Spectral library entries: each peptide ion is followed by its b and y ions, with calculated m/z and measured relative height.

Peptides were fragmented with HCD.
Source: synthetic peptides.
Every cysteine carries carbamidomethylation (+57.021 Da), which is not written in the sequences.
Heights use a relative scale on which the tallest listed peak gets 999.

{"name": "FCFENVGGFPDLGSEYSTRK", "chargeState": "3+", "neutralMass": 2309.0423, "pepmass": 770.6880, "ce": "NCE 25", "mass_to_charge": [1513.73, 1252.62, 1082.48, 1081.99, 1058.44, 1040.54, 1001.98, 928.44, 927.45, 911.37, 870.43, 863.92, 806.90, 797.33, 783.40, 757.37, 728.86, 700.35, 698.26, 654.36, 626.81, 584.22, 520.77, 491.29, 464.23, 455.17, 435.72, 308.11, 147.11], "ab": [20, 90, 60, 40, 20, 30, 779, 290, 70, 20, 50, 290, 210, 120, 20, 999, 110, 40, 40, 20, 250, 60, 40, 20, 10, 60, 10, 430, 20], "ion": ["y14", "y11", "b19++", "y19++", "b9", "y9", "y18++", "y17++", "y8", "b8", "y7", "y16++", "y15++", "b6", "y6", "y14++", "y13++", "y12++", "b5", "y5", "y11++", "b4", "y9++", "y4", "y8++", "b3", "y7++", "b2", "y1"]}

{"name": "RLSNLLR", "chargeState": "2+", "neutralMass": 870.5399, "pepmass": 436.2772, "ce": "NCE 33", "mass_to_charge": [715.45, 697.44, 584.35, 401.29, 358.23, 292.68, 288.20, 175.12], "ab": [120, 250, 400, 30, 60, 30, 70, 999], "ion": ["y6", "b6", "b5", "y3", "y6++", "b5++", "y2", "y1"]}

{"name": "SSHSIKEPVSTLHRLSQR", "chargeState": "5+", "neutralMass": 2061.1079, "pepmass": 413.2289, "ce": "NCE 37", "mass_to_charge": [780.42, 769.38, 647.37, 640.34, 598.85, 549.31, 517.63, 512.25, 505.80, 503.29, 455.27, 433.72, 399.16, 398.73, 390.21, 385.20, 366.54, 330.20, 312.13, 303.18, 266.16, 175.12, 175.07], "ab": [60, 30, 170, 70, 380, 999, 30, 70, 260, 300, 390, 100, 260, 679, 360, 80, 30, 100, 220, 50, 120, 519, 50], "ion": ["b14++", "b7", "y11++", "b6", "y10++", "y9++", "y13+++", "b5", "y8++", "y4", "y7++", "b8++", "b4", "y6++", "y3", "b7++", "y9+++", "y5++", "b3", "y2", "y6+++", "y1", "b2"]}

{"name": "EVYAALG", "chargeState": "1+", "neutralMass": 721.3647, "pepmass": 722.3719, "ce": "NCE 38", "mass_to_charge": [647.34, 534.26, 494.26, 463.22, 392.18, 331.20, 260.16, 229.12, 189.12], "ab": [24, 306, 12, 658, 893, 35, 82, 999, 282], "ion": ["b6", "b5", "y5", "b4", "b3", "y4", "y3", "b2", "y2"]}

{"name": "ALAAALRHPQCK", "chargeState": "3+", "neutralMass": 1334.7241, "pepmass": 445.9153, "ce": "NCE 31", "mass_to_charge": [1009.54, 938.50, 825.41, 669.31, 632.85, 576.31, 540.79, 532.25, 505.27, 469.75, 435.20, 413.21, 307.14, 266.63, 256.17, 185.13, 147.11], "ab": [20, 20, 20, 30, 80, 999, 300, 180, 130, 40, 20, 10, 150, 20, 40, 220, 20], "ion": ["y8", "y7", "y6", "y5", "y11++", "y10++", "y9++", "y4", "y8++", "y7++", "y3", "y6++", "y2", "y4++", "b3", "b2", "y1"]}

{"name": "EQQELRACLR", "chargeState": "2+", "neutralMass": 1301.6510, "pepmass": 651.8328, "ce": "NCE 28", "mass_to_charge": [1128.55, 788.46, 784.39, 587.31, 523.28, 519.27, 448.23, 394.73, 386.17, 288.20, 258.11, 175.12], "ab": [210, 30, 50, 999, 60, 210, 90, 320, 20, 20, 140, 230], "ion": ["b9", "y6", "b6", "y9++", "y8++", "y4", "y3", "y6++", "b3", "y2", "b2", "y1"]}

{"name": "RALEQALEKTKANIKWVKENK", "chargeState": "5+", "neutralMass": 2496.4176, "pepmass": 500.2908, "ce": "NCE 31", "mass_to_charge": [858.49, 803.44, 793.97, 729.92, 727.41, 679.40, 669.37, 634.87, 634.04, 617.36, 615.35, 610.36, 598.33, 579.84, 572.66, 565.67, 529.65, 522.81, 520.30, 518.29, 485.28, 470.27, 466.27, 447.26, 402.22, 390.20, 341.23, 335.19, 299.67, 261.16, 235.64, 228.15, 147.11], "ab": [93, 256, 116, 209, 70, 70, 325, 93, 534, 209, 232, 488, 651, 93, 325, 46, 116, 46, 93, 209, 186, 999, 139, 46, 70, 116, 929, 70, 139, 325, 70, 302, 418], "ion": ["y14++", "y6", "y13++", "y12++", "b13++", "y11++", "b6", "b11++", "y16+++", "y5", "y10++", "y15+++", "b5", "y9++", "y14+++", "b15+++", "y13+++", "y8++", "b9++", "y4", "b13+++", "b4", "y7++", "b12+++", "y6++", "y3", "b3", "b6++", "b5++", "y2", "b4++", "b2", "y1"]}

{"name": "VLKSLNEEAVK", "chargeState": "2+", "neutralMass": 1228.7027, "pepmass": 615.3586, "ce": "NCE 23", "mass_to_charge": [1083.60, 1017.56, 984.54, 889.46, 802.43, 784.46, 689.35, 575.30, 565.82, 541.37, 509.28, 457.25, 446.26, 428.29, 341.25, 317.22, 246.18, 213.16, 147.11], "ab": [80, 240, 30, 480, 120, 20, 90, 30, 290, 30, 999, 20, 30, 40, 60, 20, 40, 120, 100], "ion": ["b10", "y9", "b9", "y8", "y7", "b7", "y6", "y5", "y10++", "b5", "y9++", "b8++", "y4", "b4", "b3", "y3", "y2", "b2", "y1"]}